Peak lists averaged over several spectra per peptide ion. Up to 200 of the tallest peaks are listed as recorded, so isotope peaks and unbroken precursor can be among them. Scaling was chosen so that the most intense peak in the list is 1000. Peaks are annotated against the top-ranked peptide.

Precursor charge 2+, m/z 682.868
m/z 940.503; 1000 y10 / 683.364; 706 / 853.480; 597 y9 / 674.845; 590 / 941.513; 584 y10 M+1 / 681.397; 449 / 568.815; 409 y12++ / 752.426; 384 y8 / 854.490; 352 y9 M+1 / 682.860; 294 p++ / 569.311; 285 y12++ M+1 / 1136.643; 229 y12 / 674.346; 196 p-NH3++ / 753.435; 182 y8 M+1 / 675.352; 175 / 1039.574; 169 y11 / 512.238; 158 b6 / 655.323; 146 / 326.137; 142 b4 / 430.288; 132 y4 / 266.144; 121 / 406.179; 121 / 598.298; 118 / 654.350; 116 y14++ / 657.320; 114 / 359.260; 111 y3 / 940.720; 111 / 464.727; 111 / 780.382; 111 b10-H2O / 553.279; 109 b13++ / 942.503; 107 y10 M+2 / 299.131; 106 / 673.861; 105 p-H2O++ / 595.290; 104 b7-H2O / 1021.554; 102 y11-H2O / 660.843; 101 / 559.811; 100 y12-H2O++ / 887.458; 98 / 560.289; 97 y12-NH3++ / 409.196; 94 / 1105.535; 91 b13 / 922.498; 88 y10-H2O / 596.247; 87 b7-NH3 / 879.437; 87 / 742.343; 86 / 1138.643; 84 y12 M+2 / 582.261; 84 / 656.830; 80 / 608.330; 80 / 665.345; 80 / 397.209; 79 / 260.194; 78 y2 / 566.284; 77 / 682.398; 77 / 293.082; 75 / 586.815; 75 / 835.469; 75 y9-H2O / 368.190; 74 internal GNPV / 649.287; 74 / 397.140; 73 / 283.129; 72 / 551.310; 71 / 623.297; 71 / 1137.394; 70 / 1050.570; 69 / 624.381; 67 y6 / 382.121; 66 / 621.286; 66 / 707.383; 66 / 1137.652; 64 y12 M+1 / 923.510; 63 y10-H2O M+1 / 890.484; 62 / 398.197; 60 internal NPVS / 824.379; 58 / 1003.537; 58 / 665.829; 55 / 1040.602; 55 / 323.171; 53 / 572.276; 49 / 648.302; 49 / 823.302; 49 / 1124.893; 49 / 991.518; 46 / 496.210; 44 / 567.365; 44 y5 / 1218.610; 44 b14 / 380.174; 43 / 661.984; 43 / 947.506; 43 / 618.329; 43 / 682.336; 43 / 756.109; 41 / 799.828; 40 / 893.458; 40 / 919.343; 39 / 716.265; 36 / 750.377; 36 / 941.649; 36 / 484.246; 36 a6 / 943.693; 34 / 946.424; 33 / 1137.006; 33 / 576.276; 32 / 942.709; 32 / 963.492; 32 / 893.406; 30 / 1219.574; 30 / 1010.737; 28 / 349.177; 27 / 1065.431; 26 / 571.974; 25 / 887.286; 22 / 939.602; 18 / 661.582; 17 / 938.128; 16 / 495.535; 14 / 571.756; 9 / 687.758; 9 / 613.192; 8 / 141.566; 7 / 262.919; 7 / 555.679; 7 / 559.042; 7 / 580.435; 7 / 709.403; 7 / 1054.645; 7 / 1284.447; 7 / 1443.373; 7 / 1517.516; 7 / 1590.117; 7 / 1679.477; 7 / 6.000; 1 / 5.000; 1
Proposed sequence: GGNPVSTAGGHAVLK
Match probability: 0.99
Molecular formula: C58H97N19O19 | Calculated mass: 1363.7208 Da | Order not shown by the fragments: G2-N3, A8-G9

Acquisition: The specimen is from Zea mays. Fragmentation = CID.